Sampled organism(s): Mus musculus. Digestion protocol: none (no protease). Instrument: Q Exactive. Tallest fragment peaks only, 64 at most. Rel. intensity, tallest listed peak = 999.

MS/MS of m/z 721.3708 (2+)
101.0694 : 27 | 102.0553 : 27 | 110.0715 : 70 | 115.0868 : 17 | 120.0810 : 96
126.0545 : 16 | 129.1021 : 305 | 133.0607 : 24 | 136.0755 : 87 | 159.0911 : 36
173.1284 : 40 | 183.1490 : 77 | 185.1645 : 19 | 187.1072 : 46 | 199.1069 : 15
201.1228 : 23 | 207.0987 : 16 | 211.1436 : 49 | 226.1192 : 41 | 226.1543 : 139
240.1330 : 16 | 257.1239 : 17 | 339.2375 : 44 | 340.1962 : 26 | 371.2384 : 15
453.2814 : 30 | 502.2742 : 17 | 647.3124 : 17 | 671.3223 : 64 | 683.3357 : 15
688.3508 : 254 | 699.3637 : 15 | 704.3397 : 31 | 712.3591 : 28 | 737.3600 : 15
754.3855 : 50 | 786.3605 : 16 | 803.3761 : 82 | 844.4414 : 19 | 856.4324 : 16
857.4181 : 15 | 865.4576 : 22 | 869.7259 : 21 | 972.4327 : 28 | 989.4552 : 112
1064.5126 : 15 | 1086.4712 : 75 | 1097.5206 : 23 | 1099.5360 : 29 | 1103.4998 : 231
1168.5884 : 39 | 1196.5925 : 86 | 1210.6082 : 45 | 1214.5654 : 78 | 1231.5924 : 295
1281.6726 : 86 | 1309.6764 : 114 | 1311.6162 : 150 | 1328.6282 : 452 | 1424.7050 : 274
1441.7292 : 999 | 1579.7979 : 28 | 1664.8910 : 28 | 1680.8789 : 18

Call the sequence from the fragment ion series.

The precursor's neutral mass is 1440.727 Da, given m/z 721.3708 and charge 2+.

y series (read from the C-terminus; start 19.018, water plus a proton):
y1 133.0607: +114.0429 = N
y 502.2742: +369.2135 = an unassigned stretch
y 688.3508: +186.0766 = W
y 803.3761: +115.0253 = D
y 989.4552: +186.0791 = W
y 1103.4998: +114.0446 = N
y 1231.5924: +128.0926 = K
Between the last y ion and the whole peptide (MH+): 210.14 = perhaps L/I + P (order unknown)

Reading from the N-terminal end, the b series starts at a proton (1.007):
b2 211.1436: +210.1363 = perhaps L/I + P (order unknown)
b3 339.2375: +128.0939 = K
b4 453.2814: +114.0439 = N
b6 754.3855: +301.1041 = perhaps D + W (order unknown)
b 1210.6082: +456.2227 = an unassigned stretch
b 1309.6764: +99.0682 = V
Step from the last b ion to MH+ less water: 114.05 = N

Joining the ladders at b 1210.6082 and y 502.2742: 270.14 = perhaps N + R (order unknown)

That gives (210.1363 Da)KNWDW(270.14 Da)VN; these steps do not settle the rest.

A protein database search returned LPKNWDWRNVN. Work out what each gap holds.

The gap of 210.1363 is LP, calculated 210.137.
The gap of 270.14 is RN, calculated 270.144.
Total: 1440.726 Da calculated, 1440.727 Da from the precursor.

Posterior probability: 0.99
Fragment assignments:
m/z 133.0607: y1
m/z 502.2742: y4
m/z 688.3508: y5
m/z 803.3761: y6
m/z 989.4552: y7
m/z 1103.4998: y8
m/z 1231.5924: y9
m/z 211.1436: b2
m/z 339.2375: b3
m/z 453.2814: b4
m/z 754.3855: b6
m/z 1210.6082: b9
m/z 1309.6764: b10
m/z 671.3223: y5-17
m/z 972.4327: y7-17
m/z 1086.4712: y8-17
m/z 1214.5654: y9-17
m/z 1311.6162: y10-17
m/z 737.3600: b6-17
m/z 183.1490: a2
m/z 712.3591: precursor-18(2+)
m/z 1441.7292: precursor
m/z 226.1543: internal PK
m/z 340.1962: internal PKN
m/z 159.0911: imm(W)